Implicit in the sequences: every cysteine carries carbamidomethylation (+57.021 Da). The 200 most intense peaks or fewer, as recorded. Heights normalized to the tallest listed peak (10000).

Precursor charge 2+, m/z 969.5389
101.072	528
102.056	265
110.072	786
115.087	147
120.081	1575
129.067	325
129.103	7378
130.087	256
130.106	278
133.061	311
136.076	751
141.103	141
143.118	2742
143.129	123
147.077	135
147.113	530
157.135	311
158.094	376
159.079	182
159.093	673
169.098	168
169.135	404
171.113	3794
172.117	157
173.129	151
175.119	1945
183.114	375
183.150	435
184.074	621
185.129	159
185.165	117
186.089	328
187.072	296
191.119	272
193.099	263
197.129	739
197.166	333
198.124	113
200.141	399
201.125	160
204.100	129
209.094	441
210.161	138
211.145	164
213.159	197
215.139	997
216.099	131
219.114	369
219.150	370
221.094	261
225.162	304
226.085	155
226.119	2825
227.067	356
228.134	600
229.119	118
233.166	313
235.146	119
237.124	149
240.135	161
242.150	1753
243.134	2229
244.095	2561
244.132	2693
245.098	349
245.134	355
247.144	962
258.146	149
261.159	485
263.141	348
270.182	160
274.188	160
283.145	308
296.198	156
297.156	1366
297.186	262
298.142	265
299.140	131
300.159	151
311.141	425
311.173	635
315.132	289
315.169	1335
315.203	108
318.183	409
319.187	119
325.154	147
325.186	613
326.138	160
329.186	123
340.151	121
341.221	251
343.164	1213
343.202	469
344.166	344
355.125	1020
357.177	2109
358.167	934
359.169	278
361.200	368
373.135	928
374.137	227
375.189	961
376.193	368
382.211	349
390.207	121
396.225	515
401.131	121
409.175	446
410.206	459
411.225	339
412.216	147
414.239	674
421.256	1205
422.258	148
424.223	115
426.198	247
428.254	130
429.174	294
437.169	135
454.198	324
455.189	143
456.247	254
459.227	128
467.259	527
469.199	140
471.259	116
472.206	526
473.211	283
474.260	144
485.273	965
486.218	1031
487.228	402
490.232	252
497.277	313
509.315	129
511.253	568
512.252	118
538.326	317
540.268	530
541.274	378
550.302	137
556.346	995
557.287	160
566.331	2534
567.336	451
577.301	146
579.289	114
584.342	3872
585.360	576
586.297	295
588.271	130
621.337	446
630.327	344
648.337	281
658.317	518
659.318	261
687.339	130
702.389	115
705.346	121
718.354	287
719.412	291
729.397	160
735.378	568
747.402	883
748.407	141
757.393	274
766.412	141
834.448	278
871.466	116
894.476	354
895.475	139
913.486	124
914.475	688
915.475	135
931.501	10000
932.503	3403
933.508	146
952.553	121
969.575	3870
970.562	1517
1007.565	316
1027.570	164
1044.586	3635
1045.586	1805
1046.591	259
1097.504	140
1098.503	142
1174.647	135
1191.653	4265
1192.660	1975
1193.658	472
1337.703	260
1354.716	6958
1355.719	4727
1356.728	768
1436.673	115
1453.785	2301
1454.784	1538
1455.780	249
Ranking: {"GLADKVYFLPVNAEFVR": 0.90}
Modified residues: none
Elemental formula: C92H140N22O24
Mass error: +11.4 ppm
Intensity explained: 59%
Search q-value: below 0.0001
Protein match: Multifunctional protein pyr-3 (pyr-3, Q7S8A6)
Residues: 492-508
Protein's organism: Neurospora crassa
Observed mass: 1937.063 Da
Order not shown by the fragments: G1-L2
Peaks accounted for: 175.119 is y1; 274.188 is y2; 421.256 is y3; 550.302 is y4; 621.337 is y5; 735.378 is y6; 834.448 is y7; 931.501 is y8; 1044.586 is y9; 1191.653 is y10; 1354.716 is y11; 1453.785 is y12; 171.113 is b2; 242.150 is b3; 357.177 is b4; 485.273 is b5; 584.342 is b6; 747.402 is b7; 894.476 is b8; 1007.565 is b9; 158.094 is y1-NH3; 718.354 is y6-NH3; 913.486 is y8-H2O; 914.475 is y8-NH3; 467.259 is b5-H2O; 566.331 is b6-H2O; 729.397 is b7-H2O; 143.118 is a2; 556.346 is a6; 719.412 is a7; 157.135 is int(LA-CO); 169.135 is int(PV-CO); 183.150 is int(LP-CO); 185.129 is int(LA); 186.089 is int(NA); 187.072 is int(AD); 197.129 is int(PV); 211.145 is int(LP); 219.150 is int(FV-CO); 233.166 is int(FL-CO); 235.146 is int(VY-CO); 247.144 is int(FV); 261.159 is int(FL); 263.141 is int(VY); 283.145 is int(YF-CO); 311.141 is int(YF); 311.173 is int(PVN); 315.132 is int(NAE); 315.169 is int(ADK); 382.211 is int(PVNA); 410.206 is int(VYF); 424.223 is int(YFL); 428.254 is int(LADK); 511.253 is int(PVNAE); 658.317 is int(PVNAEF); 102.056 is immonium E; 120.081 is immonium F; 136.076 is immonium Y; 172.117 is b2 isotope; 422.258 is y3 isotope; 512.252 is int(PVNAE) isotope; 567.336 is b6-H2O isotope; 659.318 is int(PVNAEF) isotope; 748.407 is b7 isotope; 895.475 is b8 isotope; 915.475 is y8-NH3 isotope; 932.503 is y8 isotope; 933.508 is y8 2nd isotope; 1045.586 is y9 isotope; 1046.591 is y9 2nd isotope; 1192.660 is y10 isotope; 1193.658 is y10 2nd isotope; 1355.719 is y11 isotope; 1356.728 is y11 2nd isotope; 1454.784 is y12 isotope; 1455.780 is y12 2nd isotope

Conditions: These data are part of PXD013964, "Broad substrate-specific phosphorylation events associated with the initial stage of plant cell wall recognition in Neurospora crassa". The sample originates from Neurospora crassa. Sample details: strain: FGSC 2489; genotype: wild type; medium: Vogel's salts, pre-grown on 2% sucrose; treatment: D-galacturonic acid + L-rhamnose; dose: 1 mM each; time: 2 minute. The peptides come from proteins digested with trypsin. Data acquired on Q Exactive.